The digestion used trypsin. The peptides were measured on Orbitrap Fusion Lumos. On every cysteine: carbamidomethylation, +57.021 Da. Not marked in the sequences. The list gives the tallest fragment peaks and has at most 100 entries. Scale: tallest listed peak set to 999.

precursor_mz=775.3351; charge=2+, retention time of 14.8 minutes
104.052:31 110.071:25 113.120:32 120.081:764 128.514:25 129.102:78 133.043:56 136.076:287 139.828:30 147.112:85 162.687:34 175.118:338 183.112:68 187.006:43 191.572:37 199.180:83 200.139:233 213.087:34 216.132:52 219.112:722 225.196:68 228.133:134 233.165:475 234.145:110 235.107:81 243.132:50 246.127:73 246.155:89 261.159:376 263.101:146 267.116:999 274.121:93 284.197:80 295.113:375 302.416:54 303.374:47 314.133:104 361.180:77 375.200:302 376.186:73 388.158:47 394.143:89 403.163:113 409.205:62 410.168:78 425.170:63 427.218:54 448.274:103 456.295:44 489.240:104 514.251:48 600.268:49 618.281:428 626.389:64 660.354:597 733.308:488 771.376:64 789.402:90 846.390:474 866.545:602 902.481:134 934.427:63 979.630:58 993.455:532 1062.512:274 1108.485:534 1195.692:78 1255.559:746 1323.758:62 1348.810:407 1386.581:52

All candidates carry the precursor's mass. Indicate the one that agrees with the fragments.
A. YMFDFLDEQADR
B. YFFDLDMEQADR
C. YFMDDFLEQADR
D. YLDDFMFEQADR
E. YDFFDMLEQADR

Choose A, YMFDFLDEQADR.

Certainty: confident, 99%
Peaks accounted for: a2 = 267.116 | imm. F = 120.081 | y10 = 1255.559 | y9 = 1108.485 | y8 = 993.455 | y6 = 733.308 | int FL-CO = 233.165 | y7 = 846.390 | y5 = 618.281 | int FL = 261.159 | b2 = 295.113 | y1 = 175.118 | imm. Y = 136.076 | int FD = 263.101 | y4 = 489.240 | int MFD = 394.143 | int FD-CO = 235.107 | int FDF = 410.168 | y3 = 361.180 | int DFL = 376.186 | y11 = 1386.581 | y5-H2O = 600.268 | imm. M = 104.052